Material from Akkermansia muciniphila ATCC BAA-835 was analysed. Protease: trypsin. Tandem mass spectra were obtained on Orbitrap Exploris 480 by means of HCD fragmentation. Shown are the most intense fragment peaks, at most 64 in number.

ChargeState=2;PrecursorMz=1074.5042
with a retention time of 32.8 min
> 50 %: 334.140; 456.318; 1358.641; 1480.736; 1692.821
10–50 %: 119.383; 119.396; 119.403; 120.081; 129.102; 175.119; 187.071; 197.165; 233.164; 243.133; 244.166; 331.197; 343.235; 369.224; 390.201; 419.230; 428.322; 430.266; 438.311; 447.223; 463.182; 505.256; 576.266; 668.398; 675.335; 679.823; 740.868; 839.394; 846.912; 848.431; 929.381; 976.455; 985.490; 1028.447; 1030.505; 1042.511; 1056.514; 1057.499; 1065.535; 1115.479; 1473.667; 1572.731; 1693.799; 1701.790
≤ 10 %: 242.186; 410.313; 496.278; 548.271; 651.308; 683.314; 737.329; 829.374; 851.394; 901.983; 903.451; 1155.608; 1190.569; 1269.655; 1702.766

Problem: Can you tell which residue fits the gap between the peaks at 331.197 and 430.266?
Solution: A gap of 99.069 fits valine (V), residue mass 99.068.

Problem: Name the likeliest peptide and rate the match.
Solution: GEFIEVDPADVHYMDVSPK, 0.99

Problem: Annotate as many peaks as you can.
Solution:
y(2) 244.166
y(3) 331.197
y(4) 430.266
y(7) 839.394
y(8) 976.455
y(12) 1358.641
y(12)^2 679.823
y(13) 1473.667
y(14) 1572.731
y(15) 1701.790
y(15)^2 851.394
b(2) 187.071
b(3) 334.140
b(4) 447.223
b(5) 576.266
b(6) 675.335
y(1)-18 129.102
a(4) 419.230
a(5) 548.271
int(EFI) 390.201
int(PADVHY) 683.314
immonium F 120.081
Another precursor seems to contribute: KITIPDPNNIGPMTTWPPR/2 at m/z 1074.57, with y(1) 175.119, b(2) 242.186, b(3) 343.235, y(3) 369.224, b(4) 456.318, b(6) 668.398, y(8) 985.490, y(9) 1042.511, y(13) 1480.736, y(15) 1692.821